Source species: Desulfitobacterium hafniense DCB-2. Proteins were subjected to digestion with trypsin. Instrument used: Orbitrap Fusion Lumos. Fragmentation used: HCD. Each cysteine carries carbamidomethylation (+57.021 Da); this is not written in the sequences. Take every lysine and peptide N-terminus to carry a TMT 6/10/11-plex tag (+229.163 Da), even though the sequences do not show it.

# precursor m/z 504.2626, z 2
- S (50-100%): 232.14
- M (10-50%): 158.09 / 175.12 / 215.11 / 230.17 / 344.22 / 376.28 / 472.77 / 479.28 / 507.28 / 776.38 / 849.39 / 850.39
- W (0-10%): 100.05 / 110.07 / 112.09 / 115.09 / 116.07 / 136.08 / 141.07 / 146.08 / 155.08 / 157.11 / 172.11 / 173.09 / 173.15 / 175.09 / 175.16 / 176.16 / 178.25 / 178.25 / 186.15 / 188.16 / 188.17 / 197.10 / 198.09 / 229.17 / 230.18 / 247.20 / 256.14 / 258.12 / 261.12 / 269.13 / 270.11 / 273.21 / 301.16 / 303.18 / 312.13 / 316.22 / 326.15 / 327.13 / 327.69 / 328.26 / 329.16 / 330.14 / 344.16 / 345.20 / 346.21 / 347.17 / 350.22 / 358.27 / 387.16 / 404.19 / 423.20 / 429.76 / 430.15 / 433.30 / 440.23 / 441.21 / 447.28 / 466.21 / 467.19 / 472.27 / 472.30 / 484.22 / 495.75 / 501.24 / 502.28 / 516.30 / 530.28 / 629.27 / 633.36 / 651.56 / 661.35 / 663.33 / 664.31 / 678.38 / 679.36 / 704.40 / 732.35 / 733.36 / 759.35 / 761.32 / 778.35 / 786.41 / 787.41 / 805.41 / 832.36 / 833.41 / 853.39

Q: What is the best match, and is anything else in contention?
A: NYPGN[Deamidated]GR
Match confidence: confident

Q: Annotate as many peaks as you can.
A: 175.12 (y_1), 232.14 (y_2), 347.17 (y_3), 404.19 (y_4), 501.24 (y_5), 664.31 (y_6), 344.22 (b_1), 507.28 (b_2), 661.35 (b_4), 776.38 (b_5), 833.41 (b_6), 157.11 (y_1-H2O), 158.09 (y_1-NH3), 215.11 (y_2-NH3), 329.16 (y_3-H2O), 330.14 (y_3-NH3), 387.16 (y_4-NH3), 484.22 (y_5-NH3), 759.35 (b_5-NH3), 316.22 (a_1), 479.28 (a_2), 633.36 (a_4), 805.41 (a_6), 495.75 (precursor-NH3++), 155.08 (internal PG), 261.12 (internal YP), 270.11 (internal PGN[Deamidated]), 327.13 (internal PGN[Deamidated]G), 112.09 (immonium R-NH3), 136.08 (immonium Y), 230.17 (whole tag)